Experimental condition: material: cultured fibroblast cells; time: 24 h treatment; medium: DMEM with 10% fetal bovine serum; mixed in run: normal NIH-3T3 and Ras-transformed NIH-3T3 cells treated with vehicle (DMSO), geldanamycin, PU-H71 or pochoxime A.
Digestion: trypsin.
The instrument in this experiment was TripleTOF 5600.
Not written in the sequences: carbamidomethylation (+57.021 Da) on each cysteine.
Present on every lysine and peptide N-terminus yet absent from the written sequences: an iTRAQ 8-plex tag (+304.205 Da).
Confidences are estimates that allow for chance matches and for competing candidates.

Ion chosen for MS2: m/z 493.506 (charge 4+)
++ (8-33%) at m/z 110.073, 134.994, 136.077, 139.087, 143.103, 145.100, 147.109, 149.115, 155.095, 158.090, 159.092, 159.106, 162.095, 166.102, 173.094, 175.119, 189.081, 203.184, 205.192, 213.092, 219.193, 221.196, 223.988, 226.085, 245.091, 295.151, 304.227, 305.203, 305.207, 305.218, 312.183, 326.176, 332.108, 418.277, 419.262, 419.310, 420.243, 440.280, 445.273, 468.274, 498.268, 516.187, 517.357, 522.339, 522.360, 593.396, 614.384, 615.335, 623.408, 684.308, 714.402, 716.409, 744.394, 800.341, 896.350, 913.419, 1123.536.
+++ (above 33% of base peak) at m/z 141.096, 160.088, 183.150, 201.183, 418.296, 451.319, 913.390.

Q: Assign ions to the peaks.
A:
b1: 418.30
y7: 913.39
y1: 175.12
H immonium: 110.07
b2: 517.36
y5: 684.31
y9: 1123.54
W immonium: 159.09
y2-NH3: 295.15
int. SED: 332.11
y1-NH3: 158.09
y7-NH3: 896.35
y2: 312.18

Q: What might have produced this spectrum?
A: LVSEDPINDGEWHR
ID confidence: 0.90

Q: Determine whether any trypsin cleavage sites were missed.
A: The peptide contains none.

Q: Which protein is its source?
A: Basement membrane-specific heparan sulfate proteoglycan core protein (Hspg2, E9PZ16), residues 4274 to 4287.

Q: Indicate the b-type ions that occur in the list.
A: b1 and b2.

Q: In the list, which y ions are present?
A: y1, y2, y5, y7 and y9.